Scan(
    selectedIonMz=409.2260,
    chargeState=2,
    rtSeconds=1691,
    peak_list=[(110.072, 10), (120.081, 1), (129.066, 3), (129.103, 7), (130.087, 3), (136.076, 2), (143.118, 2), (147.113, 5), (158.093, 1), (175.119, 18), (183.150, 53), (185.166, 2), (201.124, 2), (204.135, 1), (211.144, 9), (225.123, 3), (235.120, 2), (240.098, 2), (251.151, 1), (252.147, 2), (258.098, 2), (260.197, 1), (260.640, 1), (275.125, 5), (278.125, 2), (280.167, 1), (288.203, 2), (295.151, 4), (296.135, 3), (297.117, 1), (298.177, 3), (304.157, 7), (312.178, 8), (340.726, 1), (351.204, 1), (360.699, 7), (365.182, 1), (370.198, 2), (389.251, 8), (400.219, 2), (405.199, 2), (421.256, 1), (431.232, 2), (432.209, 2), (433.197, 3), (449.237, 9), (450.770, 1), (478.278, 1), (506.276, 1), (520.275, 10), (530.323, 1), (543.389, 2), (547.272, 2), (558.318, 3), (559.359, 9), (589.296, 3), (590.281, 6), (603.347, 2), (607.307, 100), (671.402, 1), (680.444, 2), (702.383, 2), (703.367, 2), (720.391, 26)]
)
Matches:
#1 PISAHHR [very strong, 99%]
Modified residues: none
Molecular formula: C35H56N14O9
Monoisotopic mass: 816.4355 Da
Protein match: Developmentally-regulated GTP-binding protein 1 (DRG1, Q9Y295)
Residues: 269-275
Protein's organism: Homo sapiens
Precursor neutral mass: 816.437 Da
Peak identities: 110.072 -> immonium H, 158.093 -> y1-NH3, 175.119 -> y1, 183.150 -> a2, 201.124 -> internal IS, 211.144 -> b2, 260.640 -> y4++, 275.125 -> internal HH, 278.125 -> internal SAH-H2O, 280.167 -> b3-H2O, 295.151 -> y2-NH3, 296.135 -> internal SAH, 298.177 -> b3, 304.157 -> y5++, 312.178 -> y2, 351.204 -> b4-H2O, 360.699 -> y6++, 400.219 -> precursor-H2O++, 432.209 -> y3-NH3, 433.197 -> internal SAHH, 449.237 -> y3, 478.278 -> a5, 506.276 -> b5, 520.275 -> y4, 589.296 -> y5-H2O, 590.281 -> y5-NH3, 607.307 -> y5, 702.383 -> y6-H2O, 703.367 -> y6-NH3, 720.391 -> y6

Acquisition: The sample derives from Homo sapiens. Tandem mass spectra were obtained by HCD.